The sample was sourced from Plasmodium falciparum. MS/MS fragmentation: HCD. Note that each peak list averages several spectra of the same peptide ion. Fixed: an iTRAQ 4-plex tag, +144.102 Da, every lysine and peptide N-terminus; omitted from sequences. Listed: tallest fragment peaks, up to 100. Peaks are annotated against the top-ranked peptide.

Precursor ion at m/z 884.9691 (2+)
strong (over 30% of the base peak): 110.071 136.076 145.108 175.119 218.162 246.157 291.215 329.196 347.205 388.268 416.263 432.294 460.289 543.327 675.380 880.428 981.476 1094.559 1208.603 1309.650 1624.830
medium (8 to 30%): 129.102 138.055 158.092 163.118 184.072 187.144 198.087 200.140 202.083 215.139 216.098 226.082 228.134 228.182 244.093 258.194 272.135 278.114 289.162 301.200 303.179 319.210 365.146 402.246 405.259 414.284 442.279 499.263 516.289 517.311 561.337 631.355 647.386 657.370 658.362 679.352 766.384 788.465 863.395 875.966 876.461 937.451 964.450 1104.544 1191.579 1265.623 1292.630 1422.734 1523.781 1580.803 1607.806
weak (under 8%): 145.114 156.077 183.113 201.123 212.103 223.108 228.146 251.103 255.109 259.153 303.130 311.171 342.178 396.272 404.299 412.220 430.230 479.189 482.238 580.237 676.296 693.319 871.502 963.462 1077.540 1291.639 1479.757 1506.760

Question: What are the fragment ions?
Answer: [(175.119, "y1 +R"), (289.162, "y2 +N"), (402.246, "y3 +I"), (516.289, "y4 +N"), (679.352, "y5 +Y"), (766.384, "y6 +S"), (880.428, "y7 +N"), (981.476, "y8 +T"), (1094.559, "y9 +I"), (1208.603, "y10 +N"), (1309.650, "y11 +T"), (1422.734, "y12 +I"), (1523.781, "y13 +T"), (246.157, "b1 +T"), (347.205, "b2 +T"), (460.289, "b3 +I"), (561.337, "b4 +T"), (675.380, "b5 +N"), (788.465, "b6 +I"), (158.092, "y1-NH3"), (272.135, "y2-NH3"), (499.263, "y4-NH3"), (863.395, "y7-NH3"), (963.462, "y8-H2O"), (964.450, "y8-NH3"), (482.238, "y8-H2O²⁺"), (1077.540, "y9-NH3"), (1191.579, "y10-NH3"), (1291.639, "y11-H2O"), (1292.630, "y11-NH3"), (1506.760, "y13-NH3"), (329.196, "b2-H2O"), (442.279, "b3-H2O"), (543.327, "b4-H2O"), (657.370, "b5-H2O"), (871.502, "b7-H2O"), (218.162, "a1"), (319.210, "a2"), (432.294, "a3"), (647.386, "a5"), (875.966, "p-H2O²⁺"), (876.461, "p-NH3²⁺"), (184.072, "internal-NS-H2O"), (187.144, "internal-TI-CO"), (198.087, "internal-TN-H2O"), (200.140, "internal-NI-CO"), (202.083, "internal-NS"), (215.139, "internal-TI"), (216.098, "internal-TN"), (223.108, "internal-SY-CO"), (228.134, "internal-NI"), (251.103, "internal-SY"), (278.114, "internal-YN"), (303.130, "internal-TNS"), (342.178, "internal-NIN"), (365.146, "internal-NSY"), (430.230, "internal-TITN"), (479.189, "internal-NSYN"), (136.076, "immonium Y"), (145.108, "whole tag"), (658.362, "b5-H2O+i")]

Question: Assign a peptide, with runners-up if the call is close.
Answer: TTITNITNSYNINR
Conf.: 0.99

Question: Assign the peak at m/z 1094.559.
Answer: m/z 1094.559 represents y9, namely the last 9 residues (ITNSYNINR), charge 1+.

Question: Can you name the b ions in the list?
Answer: b1, b2, b3, b4, b5 and b6.

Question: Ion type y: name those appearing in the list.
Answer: y1, y2, y3, y4, y5, y6, y7, y8, y9, y10, y11, y12 and y13.